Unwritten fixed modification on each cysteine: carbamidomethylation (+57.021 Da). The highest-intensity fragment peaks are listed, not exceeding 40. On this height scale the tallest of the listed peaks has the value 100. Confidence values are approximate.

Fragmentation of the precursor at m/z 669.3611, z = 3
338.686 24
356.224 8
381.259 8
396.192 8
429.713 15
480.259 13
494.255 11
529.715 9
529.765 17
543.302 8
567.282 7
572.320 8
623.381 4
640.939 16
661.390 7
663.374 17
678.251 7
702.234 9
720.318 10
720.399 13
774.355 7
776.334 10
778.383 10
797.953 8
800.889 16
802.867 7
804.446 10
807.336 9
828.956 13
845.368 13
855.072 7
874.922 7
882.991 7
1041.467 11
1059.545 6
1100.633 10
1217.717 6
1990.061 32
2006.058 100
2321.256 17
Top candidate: HSTQIHSPVAIIELEFGK
Certainty: about even, 60%
Could also be: none of these (about even, 40%)
Assigned peaks:
338.686 24 n/a
356.224 8 n/a
381.259 8 n/a
396.192 8 b(7)^2
429.713 15 n/a
480.259 13 n/a
494.255 11 b(9)^2
529.715 9 n/a
529.765 17 b(10)^2
543.302 8 n/a
567.282 7 b(5)
572.320 8 n/a
623.381 4 n/a
640.939 16 n/a
661.390 7 n/a
663.374 17 n/a
678.251 7 n/a
702.234 9 n/a
720.318 10 n/a
720.399 13 y(13)^2
774.355 7 b(7)-17
776.334 10 n/a
778.383 10 n/a
797.953 8 n/a
800.889 16 n/a
802.867 7 n/a
804.446 10 n/a
807.336 9 n/a
828.956 13 n/a
845.368 13 n/a
855.072 7 n/a
874.922 7 n/a
882.991 7 y(16)-17^2
1041.467 11 n/a
1059.545 6 n/a
1100.633 10 y(10)-18
1217.717 6 n/a
1990.061 32 n/a
2006.058 100 prec
2321.256 17 n/a

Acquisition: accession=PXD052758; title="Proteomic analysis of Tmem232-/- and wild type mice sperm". Species of origin: Mus musculus. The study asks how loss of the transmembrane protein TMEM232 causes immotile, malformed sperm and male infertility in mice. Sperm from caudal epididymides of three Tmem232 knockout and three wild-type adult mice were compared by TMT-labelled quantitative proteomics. Sample conditions: material: sperm from caudal epididymis; time: 8 weeks old; multiplexed genotypes: Tmem232 knockout and wild type. Digestion of the proteins employed trypsin. Mass spectrometer used: timsTOF Pro. Peaks come from MaxQuant's processed lists, in which most multiply charged fragments are given as 1+.